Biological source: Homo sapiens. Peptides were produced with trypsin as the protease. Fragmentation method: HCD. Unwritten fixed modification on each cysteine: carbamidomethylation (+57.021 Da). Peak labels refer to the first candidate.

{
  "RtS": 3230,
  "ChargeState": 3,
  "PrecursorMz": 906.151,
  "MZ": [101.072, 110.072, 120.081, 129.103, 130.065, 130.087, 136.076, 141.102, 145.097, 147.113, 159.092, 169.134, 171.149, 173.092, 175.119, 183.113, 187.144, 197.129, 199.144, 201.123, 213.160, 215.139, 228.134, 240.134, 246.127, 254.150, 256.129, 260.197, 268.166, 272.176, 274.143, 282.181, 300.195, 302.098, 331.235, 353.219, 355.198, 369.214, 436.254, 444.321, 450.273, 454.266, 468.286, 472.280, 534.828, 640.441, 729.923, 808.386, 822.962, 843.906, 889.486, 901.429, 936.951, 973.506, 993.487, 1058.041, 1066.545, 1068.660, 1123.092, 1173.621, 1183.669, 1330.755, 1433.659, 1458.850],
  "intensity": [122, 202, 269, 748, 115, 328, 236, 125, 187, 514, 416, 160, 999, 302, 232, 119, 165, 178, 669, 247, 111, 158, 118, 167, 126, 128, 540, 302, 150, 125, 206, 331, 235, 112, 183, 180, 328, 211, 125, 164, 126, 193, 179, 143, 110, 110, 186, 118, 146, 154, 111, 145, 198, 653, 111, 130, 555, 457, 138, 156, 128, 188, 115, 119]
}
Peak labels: 147.11: y1 +K | 260.20: y2 +I | 331.24: y3 +A | 444.32: y4 +L | 640.44: y6 +PV | 1068.66: y10 | 534.83: y10^2 | 1183.67: y11 +D | 1330.76: y12 +F | 1458.85: y13 +K | 729.92: y13^2 | 822.96: y15^2 +AD | 973.51: y18^2 +GED | 1066.55: y19^2 +W | 1123.09: y20^2 +L | 1173.62: y21^2 +T | 199.14: b2 +VV | 300.20: b3 +T | 472.28: b5 +AT | 129.10: y1-H2O | 130.09: y1-NH3 | 1058.04: y19-NH3^2 | 282.18: b3-H2O | 353.22: b4-H2O | 454.27: b5-H2O | 171.15: a2 | 145.10: int TA-CO | 169.13: int PV-CO | 173.09: int TA | 183.11: int VT-H2O | 187.14: int TL-CO | 197.13: int PV | 201.12: int VT | 213.16: int VL | 215.14: int TL | 256.13: int TAT-H2O | 274.14: int TAT | 302.10: int GED | 101.07: imm. Q | 120.08: imm. F | 159.09: imm. W
Potential peptides: {"VVTATLWGEDADKFDGSRQPVLAIK": 0.99}
Modifications: none
Formula: C122H194N32O38
Theoretical neutral mass: 2715.4232 Da
Protein: Replication protein A 70 kDa DNA-binding subunit (RPA1, P27694)
Position in protein: 355-379
Species: Homo sapiens
Observed mass: 2715.431 Da